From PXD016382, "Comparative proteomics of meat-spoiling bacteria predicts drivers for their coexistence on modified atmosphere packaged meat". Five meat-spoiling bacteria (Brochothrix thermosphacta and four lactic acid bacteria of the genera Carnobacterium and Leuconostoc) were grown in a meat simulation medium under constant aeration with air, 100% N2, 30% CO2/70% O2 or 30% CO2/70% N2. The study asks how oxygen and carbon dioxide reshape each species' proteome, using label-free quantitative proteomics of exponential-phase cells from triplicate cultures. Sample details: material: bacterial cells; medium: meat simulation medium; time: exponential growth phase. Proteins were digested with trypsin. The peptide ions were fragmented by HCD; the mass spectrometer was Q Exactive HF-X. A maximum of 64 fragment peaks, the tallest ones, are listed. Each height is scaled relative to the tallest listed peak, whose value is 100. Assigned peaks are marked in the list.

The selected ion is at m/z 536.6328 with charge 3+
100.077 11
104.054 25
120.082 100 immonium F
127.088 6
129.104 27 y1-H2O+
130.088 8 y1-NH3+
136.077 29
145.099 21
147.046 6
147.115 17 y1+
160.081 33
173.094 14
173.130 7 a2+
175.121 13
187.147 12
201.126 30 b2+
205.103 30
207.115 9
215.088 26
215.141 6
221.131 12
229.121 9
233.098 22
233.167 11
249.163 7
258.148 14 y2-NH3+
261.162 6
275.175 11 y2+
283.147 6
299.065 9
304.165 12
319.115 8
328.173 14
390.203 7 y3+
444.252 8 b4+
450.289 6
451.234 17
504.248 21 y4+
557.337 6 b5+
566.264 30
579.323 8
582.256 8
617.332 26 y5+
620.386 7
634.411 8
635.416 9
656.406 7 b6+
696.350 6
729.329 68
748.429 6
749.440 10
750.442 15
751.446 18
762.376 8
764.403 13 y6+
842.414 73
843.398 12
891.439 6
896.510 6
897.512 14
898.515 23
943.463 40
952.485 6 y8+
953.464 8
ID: LSDKIVSTFLNDQK [99%]
Mods: none
Formula: C71H118N18O24
Theoretical neutral mass: 1606.8566 Da
Mass error: +12.4 ppm
Intensity explained: 29%
Observed mass: 1606.877 Da
Order not fixed by the main ion series: L1-S2, D3-K4, S7-T8